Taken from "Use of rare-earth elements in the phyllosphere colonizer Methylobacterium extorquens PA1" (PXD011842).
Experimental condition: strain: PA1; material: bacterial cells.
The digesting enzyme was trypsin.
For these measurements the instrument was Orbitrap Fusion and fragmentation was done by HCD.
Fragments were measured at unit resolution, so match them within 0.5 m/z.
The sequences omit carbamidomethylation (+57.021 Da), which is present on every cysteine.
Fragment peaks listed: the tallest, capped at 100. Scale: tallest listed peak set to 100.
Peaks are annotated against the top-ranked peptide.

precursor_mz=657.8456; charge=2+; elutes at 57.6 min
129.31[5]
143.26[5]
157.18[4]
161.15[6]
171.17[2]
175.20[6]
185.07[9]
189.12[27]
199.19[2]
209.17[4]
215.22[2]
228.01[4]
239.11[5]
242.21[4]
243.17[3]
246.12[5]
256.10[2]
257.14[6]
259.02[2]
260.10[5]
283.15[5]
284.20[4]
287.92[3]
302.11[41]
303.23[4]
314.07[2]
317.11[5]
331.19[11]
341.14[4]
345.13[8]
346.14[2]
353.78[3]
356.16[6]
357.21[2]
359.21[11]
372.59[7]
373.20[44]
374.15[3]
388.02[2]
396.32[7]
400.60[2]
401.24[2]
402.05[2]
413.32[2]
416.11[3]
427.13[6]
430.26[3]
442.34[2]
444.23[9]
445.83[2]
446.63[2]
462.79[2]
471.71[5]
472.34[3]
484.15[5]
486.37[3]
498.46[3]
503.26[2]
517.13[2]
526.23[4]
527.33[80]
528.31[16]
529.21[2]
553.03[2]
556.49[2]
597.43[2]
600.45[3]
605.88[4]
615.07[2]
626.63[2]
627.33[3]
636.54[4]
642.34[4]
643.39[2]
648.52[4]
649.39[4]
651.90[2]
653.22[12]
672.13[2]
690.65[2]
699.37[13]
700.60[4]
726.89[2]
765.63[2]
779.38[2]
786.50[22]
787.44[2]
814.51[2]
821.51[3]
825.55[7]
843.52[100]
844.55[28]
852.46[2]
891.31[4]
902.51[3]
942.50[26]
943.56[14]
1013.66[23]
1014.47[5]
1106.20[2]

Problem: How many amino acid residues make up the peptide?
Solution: 14 residues long.

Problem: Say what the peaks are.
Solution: 157.18 -> y_1-H2O; 161.15 -> a_2; 171.17 -> b_2-H2O; 175.20 -> y_1; 189.12 -> b_2; 246.12 -> y_2; 302.11 -> b_3; 345.13 -> a_4; 373.20 -> b_4; 374.15 -> b_4 M+1; 430.26 -> y_4; 444.23 -> a_5; 472.34 -> b_5; 527.33 -> y_5; 528.31 -> y_5 M+1; 642.34 -> y_6; 643.39 -> y_6 M+1; 699.37 -> y_7; 786.50 -> y_8; 787.44 -> y_8 M+1; 843.52 -> y_9; 844.55 -> y_9 M+1; 942.50 -> y_10; 943.56 -> y_10 M+1; 1013.66 -> y_11; 1014.47 -> y_11 M+1

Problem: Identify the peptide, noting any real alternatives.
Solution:
1. GMIAVGSGDPLAAR | 99%

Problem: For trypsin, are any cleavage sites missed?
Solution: No, none.